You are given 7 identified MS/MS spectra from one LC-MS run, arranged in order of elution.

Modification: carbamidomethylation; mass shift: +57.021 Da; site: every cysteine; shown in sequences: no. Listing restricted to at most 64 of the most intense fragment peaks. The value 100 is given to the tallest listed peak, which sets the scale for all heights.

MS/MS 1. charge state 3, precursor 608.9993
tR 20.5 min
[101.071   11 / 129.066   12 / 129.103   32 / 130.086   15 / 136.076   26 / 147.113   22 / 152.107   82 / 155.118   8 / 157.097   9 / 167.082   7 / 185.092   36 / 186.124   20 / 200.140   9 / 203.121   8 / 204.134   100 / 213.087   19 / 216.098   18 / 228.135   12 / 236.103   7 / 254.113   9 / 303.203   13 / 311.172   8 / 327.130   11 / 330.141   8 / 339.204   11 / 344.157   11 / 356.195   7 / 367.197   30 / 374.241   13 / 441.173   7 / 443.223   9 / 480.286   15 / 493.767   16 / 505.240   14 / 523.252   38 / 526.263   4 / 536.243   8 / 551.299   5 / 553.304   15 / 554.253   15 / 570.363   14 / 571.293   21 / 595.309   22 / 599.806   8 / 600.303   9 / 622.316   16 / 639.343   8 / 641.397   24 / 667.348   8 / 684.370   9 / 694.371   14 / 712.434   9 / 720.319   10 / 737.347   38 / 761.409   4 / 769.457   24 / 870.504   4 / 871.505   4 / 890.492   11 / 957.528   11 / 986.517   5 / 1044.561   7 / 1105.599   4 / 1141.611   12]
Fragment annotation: y1 = 147.113 | y2 = 204.134 | y3 = 303.203 | y3^2 = 152.107 | y4 = 374.241 | y5 = 570.363 | y6 = 641.397 | y7 = 712.434 | y8 = 769.457 | y9 = 870.504 | y10 = 957.528 | y11 = 1044.561 | y12 = 1141.611 | b2 = 129.066 | b3 = 216.098 | b4 = 344.157 | b6 = 571.293 | b7 = 684.370 | y1-18 = 129.103 | y1-17 = 130.086 | y2-18 = 186.124 | b4-17 = 327.130 | b5-17 = 441.173 | b6-17 = 554.253 | b7-17 = 667.348 | a2 = 101.071 | internal VG = 157.097 | internal PS-18 = 167.082 | internal PS = 185.092 | internal NI-28 = 200.140 | internal NI = 228.135 | internal SQN = 330.141 | internal AAK(cr) = 339.204 | internal QNI = 356.195 | internal SQNI = 443.223 | y9 iso1 = 871.505
Best match: GASQNIIPSSTGAAK(cr)AVGK
Certainty: almost certain, 99%
Other possibilities: nothing close
Explained intensity: 63%; Order not fixed by the main ion series: G1-A2, N5-I6

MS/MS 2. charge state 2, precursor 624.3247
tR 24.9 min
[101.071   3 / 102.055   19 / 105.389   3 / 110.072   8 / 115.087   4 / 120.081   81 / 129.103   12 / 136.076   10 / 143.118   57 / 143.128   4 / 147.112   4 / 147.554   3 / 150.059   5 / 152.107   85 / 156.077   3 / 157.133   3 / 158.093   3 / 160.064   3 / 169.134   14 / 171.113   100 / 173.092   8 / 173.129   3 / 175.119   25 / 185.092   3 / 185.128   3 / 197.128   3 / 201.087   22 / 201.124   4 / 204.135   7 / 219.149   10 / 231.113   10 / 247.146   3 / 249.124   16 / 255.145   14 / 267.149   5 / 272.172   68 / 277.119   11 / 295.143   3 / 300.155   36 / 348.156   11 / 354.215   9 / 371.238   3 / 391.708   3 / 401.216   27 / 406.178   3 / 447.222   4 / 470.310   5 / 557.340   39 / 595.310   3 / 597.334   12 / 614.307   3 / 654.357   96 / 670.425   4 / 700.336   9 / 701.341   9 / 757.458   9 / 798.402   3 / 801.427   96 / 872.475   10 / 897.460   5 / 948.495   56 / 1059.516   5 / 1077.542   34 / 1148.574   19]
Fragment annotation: y1 = 175.119 | y2 = 272.172 | y3 = 401.216 | y4 = 597.334 | y5 = 654.357 | y6 = 801.427 | y7 = 948.495 | y8 = 1077.542 | y9 = 1148.574 | b2 = 171.113 | b3 = 300.155 | b4 = 447.222 | y1-17 = 158.093 | y2-17 = 255.145 | a2 = 143.118 | internal AE-28 = 173.092 | internal AE = 201.087 | internal EF-28 = 249.124 | internal FF-28 = 267.149 | internal EF = 277.119 | internal FF = 295.143 | internal AEF = 348.156 | imm(E) = 102.055 | imm(F) = 120.081
Best match: VAEFFGK(cr)EPR
Certainty: almost certain, 99%
Other possibilities: nothing close
Explained intensity: 71%; Order not fixed by the main ion series: none

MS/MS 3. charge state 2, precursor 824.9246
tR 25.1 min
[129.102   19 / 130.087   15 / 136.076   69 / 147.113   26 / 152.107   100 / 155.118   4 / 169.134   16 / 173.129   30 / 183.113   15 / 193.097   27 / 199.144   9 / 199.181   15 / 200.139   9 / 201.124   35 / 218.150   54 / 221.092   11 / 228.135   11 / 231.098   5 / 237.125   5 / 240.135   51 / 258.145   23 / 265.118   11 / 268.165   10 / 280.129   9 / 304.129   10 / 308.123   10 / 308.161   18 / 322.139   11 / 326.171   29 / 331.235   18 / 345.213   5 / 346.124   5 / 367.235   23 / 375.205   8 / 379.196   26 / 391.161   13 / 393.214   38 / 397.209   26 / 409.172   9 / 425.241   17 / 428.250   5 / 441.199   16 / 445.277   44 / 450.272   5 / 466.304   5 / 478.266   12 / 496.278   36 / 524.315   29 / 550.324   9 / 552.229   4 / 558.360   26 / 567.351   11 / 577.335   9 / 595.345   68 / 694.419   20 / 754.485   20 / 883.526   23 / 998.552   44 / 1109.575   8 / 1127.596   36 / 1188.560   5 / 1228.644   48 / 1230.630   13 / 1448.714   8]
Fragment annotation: y1 = 147.113 | y2 = 218.150 | y3 = 331.235 | y4 = 445.277 | y5 = 558.360 | y6 = 754.485 | y7 = 883.526 | y8 = 998.552 | y9 = 1127.596 | y10 = 1228.644 | b2 = 201.124 | b3 = 258.145 | y1-18 = 129.102 | y1-17 = 130.087 | y2-18 = 200.139 | y4-17 = 428.250 | b2-18 = 183.113 | b3-18 = 240.135 | a2 = 173.129 | internal GY-28 = 193.097 | internal GY = 221.092 | internal LN = 228.135 | internal TE = 231.098 | internal YT-28 = 237.125 | internal YT = 265.118 | internal GYT-18 = 304.129 | internal SGY = 308.123 | internal EK(cr)-18 = 308.161 | internal GYT = 322.139 | internal EK(cr) = 326.171 | internal TED = 346.124 | internal SGYT = 409.172 | internal DEK(cr) = 441.199 | imm(Y) = 136.076
Best match: LSGYTEDEK(cr)LNIAK
Certainty: almost certain, 99%
Other possibilities: nothing close
Explained intensity: 58%; Order not fixed by the main ion series: L1-S2

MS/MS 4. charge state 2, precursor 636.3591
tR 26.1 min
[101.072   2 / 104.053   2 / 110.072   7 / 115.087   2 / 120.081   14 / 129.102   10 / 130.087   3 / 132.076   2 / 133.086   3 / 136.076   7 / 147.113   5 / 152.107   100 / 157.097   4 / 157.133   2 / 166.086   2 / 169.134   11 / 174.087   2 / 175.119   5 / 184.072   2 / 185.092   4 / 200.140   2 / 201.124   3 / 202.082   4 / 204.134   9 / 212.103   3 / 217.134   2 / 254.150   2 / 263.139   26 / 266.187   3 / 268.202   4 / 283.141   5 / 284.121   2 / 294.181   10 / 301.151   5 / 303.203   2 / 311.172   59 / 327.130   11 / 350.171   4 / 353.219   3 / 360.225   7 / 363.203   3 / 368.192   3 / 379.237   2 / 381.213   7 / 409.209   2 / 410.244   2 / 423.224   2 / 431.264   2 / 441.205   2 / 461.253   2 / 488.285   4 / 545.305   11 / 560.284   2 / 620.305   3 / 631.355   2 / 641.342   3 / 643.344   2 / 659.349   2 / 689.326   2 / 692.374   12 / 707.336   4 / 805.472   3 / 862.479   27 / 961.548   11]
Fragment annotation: y1 = 147.113 | y2 = 204.134 | y3 = 303.203 | y4 = 360.225 | y5 = 431.264 | y6 = 488.285 | y7 = 545.305 | y8 = 692.374 | y10 = 862.479 | y11 = 961.548 | b3 = 311.172 | b4 = 410.244 | y1-18 = 129.102 | y1-17 = 130.087 | internal GK(cr)V = 353.219 | imm(F) = 120.081
Best match: GGK(cr)VGLFGGAGVGK
Certainty: almost certain, 99%
Other possibilities: nothing close
Explained intensity: 38%; Order not fixed by the main ion series: G1-K3, G5-L6

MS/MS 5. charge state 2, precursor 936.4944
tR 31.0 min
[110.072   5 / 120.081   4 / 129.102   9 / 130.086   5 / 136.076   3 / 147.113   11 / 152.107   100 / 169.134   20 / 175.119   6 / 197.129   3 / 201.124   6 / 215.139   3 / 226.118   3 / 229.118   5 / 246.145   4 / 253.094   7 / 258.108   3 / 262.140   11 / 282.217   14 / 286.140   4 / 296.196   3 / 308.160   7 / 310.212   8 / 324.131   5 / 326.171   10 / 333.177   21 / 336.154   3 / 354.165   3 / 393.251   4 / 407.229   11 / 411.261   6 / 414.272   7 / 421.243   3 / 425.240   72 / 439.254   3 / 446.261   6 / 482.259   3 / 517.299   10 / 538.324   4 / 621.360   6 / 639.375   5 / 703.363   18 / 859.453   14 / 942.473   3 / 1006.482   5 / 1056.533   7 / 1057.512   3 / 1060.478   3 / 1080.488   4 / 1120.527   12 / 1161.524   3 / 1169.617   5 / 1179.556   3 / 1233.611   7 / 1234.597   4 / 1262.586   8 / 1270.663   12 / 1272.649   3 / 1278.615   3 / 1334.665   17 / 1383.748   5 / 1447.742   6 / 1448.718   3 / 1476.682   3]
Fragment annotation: y1 = 147.113 | y2 = 262.140 | y3 = 333.177 | y4 = 446.261 | y5 = 517.299 | y7 = 703.363 | y9 = 859.453 | y10 = 1006.482 | y11 = 1120.527 | y12 = 1233.611 | y13 = 1334.665 | y14 = 1447.742 | b2 = 229.118 | b3 = 425.240 | b4 = 538.324 | b5 = 639.375 | b10 = 1169.617 | y1-18 = 129.102 | y1-17 = 130.086 | y11-64 = 1056.533 | y13-64 = 1270.663 | y14-64 = 1383.748 | b3-18 = 407.229 | b5-18 = 621.360 | a2 = 201.124 | internal IT-18 = 197.129 | internal IT = 215.139 | internal GEA = 258.108 | internal K(cr)I-28 = 282.217 | internal VGE = 286.140 | internal EK(cr)-18 = 308.160 | internal K(cr)I = 310.212 | internal EK(cr) = 326.171 | internal K(cr)IT-18 = 393.251 | internal K(cr)IT = 411.261 | internal EK(cr)I-18 = 421.243 | internal EK(cr)I = 439.254
Best match: VEK(cr)ITLNM(ox)GVGEAIADK
Certainty: almost certain, 99%
Other possibilities: nothing close
Explained intensity: 62%; Order not fixed by the main ion series: V1-E2, G9-V10, G11-E12

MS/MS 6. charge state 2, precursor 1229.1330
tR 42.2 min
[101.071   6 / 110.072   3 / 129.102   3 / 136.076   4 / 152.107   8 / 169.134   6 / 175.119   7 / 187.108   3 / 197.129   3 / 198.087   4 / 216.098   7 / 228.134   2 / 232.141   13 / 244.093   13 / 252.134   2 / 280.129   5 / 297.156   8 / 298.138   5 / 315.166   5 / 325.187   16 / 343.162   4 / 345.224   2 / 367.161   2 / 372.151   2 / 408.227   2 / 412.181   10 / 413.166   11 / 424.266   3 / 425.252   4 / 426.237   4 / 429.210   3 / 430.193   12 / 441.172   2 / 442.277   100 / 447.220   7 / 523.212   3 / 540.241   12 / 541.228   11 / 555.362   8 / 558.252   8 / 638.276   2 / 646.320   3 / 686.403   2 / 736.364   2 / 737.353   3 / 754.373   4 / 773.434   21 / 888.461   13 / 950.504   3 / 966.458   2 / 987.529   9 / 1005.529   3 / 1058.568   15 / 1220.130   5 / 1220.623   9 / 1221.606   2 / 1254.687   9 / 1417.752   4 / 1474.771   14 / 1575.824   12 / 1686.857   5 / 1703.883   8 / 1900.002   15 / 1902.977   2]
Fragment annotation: y1 = 175.119 | y2 = 232.141 | y3 = 345.224 | y4 = 442.277 | y5 = 555.362 | y6 = 686.403 | y7 = 773.434 | y8 = 888.461 | y9 = 987.529 | y10 = 1058.568 | y11 = 1254.687 | y12 = 1417.752 | y13 = 1474.771 | y14 = 1575.824 | y15 = 1703.883 | y17 = 1900.002 | y17^2 = 950.504 | b2 = 216.098 | b3 = 315.166 | b4 = 430.193 | b5 = 558.252 | b7 = 754.373 | y4-18 = 424.266 | y4-17 = 425.252 | y15-17 = 1686.857 | y18-18^2 = 1005.529 | b2-18 = 198.087 | b3-18 = 297.156 | b3-17 = 298.138 | b4-18 = 412.181 | b4-17 = 413.166 | b5-18 = 540.241 | b5-17 = 541.228 | b6-17 = 638.276 | b7-18 = 736.364 | b7-17 = 737.353 | b9-17 = 966.458 | a1 = 101.071 | parent-18^2 = 1220.130 | parent-17^2 = 1220.623 | internal PV-28 = 169.134 | internal SV = 187.108 | internal PV = 197.129 | internal VQ = 228.134 | internal DQ = 244.093 | internal QPV = 325.187 | internal VDQ = 343.162 | internal PVQT = 426.237 | internal PVQTGY = 646.320 | imm(Y) = 136.076
Best match: QSVDQPVQTGYK(cr)AVDSMIPIGR
Certainty: highly likely, 90%
Other possibilities: nothing close
Explained intensity: 90%; Order not fixed by the main ion series: Q1-S2, P6-V7

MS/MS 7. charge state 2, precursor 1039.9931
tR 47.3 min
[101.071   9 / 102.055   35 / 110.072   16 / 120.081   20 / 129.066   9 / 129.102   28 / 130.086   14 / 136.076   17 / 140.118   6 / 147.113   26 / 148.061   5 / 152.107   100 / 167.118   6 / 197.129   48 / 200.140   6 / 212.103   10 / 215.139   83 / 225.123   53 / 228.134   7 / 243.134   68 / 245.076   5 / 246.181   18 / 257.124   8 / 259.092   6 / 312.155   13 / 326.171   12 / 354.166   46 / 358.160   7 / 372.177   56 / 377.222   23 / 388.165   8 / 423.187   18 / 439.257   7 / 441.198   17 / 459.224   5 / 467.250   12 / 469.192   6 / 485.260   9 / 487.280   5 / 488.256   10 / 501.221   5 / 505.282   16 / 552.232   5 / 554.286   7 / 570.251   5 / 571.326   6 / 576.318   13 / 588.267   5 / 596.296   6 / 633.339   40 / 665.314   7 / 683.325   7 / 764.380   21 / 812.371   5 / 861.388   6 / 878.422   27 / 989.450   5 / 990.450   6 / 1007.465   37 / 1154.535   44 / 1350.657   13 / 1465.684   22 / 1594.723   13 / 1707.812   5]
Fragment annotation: y1 = 147.113 | y2 = 246.181 | y3 = 377.222 | y4 = 505.282 | y5 = 576.318 | y6 = 633.339 | y7 = 764.380 | y8 = 878.422 | y9 = 1007.465 | y10 = 1154.535 | y11 = 1350.657 | y12 = 1465.684 | y13 = 1594.723 | y14 = 1707.812 | b2 = 243.134 | b3 = 372.177 | b4 = 485.260 | y1-18 = 129.102 | y1-17 = 130.086 | y4-17 = 488.256 | y8-17 = 861.388 | y9-18 = 989.450 | b2-18 = 225.123 | b3-18 = 354.166 | b4-18 = 467.250 | b5-18 = 596.296 | a1 = 102.055 | a2 = 215.139 | internal GA = 129.066 | internal ED = 245.076 | internal GAQ = 257.124 | internal DK(cr) = 312.155 | internal LED = 358.160 | internal MGAQ = 388.165 | internal EDK(cr)-18 = 423.187 | internal EDK(cr) = 441.198 | internal DK(cr)F = 459.224 | internal LEDK(cr) = 554.286 | internal EDK(cr)F = 588.267 | imm(Q) = 101.071 | imm(F) = 120.081 | y9-18 iso1 = 990.450
Best match: EIELEDK(cr)FENMGAQMVK
Certainty: almost certain, 99%
Other possibilities: nothing close
Explained intensity: 75%; Order not fixed by the main ion series: E1-I2

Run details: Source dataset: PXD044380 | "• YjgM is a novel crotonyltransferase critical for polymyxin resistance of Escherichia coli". The sample was obtained from Escherichia coli. Whole-cell protein digested with trypsin; crotonyl-lysine peptides enriched with anti-crotonyl resin; nanoLC on a 15 cm C18 column with a 40 min gradient; NSI Q Exactive Plus MS/MS. Sample conditions: material: whole-cell protein; genotype: wild type; extract: crotonyl-lysine peptide enrichment. Digested with trypsin. Peptide fragmentation: HCD.